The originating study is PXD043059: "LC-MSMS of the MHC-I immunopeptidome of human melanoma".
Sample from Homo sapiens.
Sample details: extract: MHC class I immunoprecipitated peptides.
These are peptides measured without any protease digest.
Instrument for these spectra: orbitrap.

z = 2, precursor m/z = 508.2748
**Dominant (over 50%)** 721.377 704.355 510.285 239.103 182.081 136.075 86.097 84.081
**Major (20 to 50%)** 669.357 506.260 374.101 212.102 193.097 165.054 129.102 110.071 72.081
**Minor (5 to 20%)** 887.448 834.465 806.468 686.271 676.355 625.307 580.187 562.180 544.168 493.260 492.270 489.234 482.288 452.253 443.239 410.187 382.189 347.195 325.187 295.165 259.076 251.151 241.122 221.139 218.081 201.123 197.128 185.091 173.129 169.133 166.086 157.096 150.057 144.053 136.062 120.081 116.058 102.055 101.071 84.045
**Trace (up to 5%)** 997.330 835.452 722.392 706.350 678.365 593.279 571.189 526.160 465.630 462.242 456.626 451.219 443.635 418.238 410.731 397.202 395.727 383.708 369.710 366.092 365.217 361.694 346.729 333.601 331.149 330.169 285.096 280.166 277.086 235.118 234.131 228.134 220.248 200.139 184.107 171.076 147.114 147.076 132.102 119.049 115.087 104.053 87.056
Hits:
1. KMIHPNLY [0.99]
Molecular formula: C47H74N12O11S
Calculated mass: 1014.5321 Da
Bond coverage: 4 of 7
Source protein: Protein transport protein Sec24B (SEC24B, O95487)
Organism: Homo sapiens
Peak identities: 136.08 imm. Y; 182.08 y(1); 721.38 b(6); 86.10 imm. L/I; 84.08 imm. K-NH3; 704.36 b(6)-NH3; 510.29 b(4); 110.07 imm. H; 506.26 y(4); 325.19 int(PNL); 382.19 int(MIH); 482.29 a(4); 493.26 b(4)-NH3; 834.47 b(7); 492.27 b(4)-H2O; 489.23 y(4)-NH3; 806.47 a(7); 295.17 y(2); 887.45 y(7); 104.05 imm. M; 87.06 imm. N; 462.24 int(IHPN)